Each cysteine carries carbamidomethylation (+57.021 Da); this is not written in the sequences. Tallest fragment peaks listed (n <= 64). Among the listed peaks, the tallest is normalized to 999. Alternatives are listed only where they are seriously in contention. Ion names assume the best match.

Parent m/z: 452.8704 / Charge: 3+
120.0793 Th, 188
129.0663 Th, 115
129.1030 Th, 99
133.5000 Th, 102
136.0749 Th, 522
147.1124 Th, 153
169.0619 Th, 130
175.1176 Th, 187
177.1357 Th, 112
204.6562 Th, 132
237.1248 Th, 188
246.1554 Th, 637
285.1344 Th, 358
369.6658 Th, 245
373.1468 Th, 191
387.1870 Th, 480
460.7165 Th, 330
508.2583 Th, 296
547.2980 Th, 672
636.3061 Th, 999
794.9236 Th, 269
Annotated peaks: y_1 175.1176; y_2 246.1554; y_5 636.3061; y_6 2+ 387.1870; y_7 2+ 460.7165; b_2-H2O 169.0619; FH internal 285.1344; imm. F 120.0793; imm. Y 136.0749
Peptide: EGSYFHQFDAR (confident, 99%)
Modified residues: none
Molecular formula: C61H81N17O19
Mass error: -0.1 ppm
Explained intensity: 60%
Observed mass: 1355.589 Da
Order not fixed by the main ion series: E1-Y4, Q7-D9

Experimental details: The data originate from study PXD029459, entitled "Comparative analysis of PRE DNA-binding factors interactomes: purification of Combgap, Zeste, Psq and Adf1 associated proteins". The sample is from Drosophila melanogaster. The sample: strain: S2 cells; material: nuclear extract; extract: immunoprecipitation eluate. The proteins had been digested by trypsin. Spectra were acquired on Orbitrap Fusion Lumos.